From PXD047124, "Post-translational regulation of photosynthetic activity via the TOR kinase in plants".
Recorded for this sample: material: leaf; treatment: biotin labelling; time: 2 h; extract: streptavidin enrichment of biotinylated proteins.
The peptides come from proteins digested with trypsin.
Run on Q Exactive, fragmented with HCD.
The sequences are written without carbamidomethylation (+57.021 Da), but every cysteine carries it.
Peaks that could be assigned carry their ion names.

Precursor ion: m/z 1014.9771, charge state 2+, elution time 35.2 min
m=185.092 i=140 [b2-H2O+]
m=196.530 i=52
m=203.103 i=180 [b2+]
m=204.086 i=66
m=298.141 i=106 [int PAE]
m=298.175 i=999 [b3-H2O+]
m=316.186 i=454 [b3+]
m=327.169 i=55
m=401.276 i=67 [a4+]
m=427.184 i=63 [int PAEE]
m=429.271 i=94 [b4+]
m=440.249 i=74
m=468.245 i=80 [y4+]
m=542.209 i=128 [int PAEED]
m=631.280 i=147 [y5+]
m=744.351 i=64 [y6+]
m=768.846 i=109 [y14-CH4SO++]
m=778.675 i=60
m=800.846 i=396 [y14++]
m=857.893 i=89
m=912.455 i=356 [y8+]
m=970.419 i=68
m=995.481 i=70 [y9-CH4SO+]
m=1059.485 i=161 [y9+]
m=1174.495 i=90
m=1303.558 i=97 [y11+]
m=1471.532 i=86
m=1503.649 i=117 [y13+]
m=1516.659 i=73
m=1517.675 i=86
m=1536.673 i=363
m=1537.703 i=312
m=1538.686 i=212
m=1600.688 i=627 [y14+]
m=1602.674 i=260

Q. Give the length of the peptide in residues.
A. It has 18 residues.

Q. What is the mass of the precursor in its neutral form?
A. With 1.00728 as the proton mass, (m/z − 1.00728) × 2 = 2027.940 Da.

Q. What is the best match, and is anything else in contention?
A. TTILPAEEDM[Oxidation]PAIM[Dioxidation]SSFK
Assignment confidence: 90%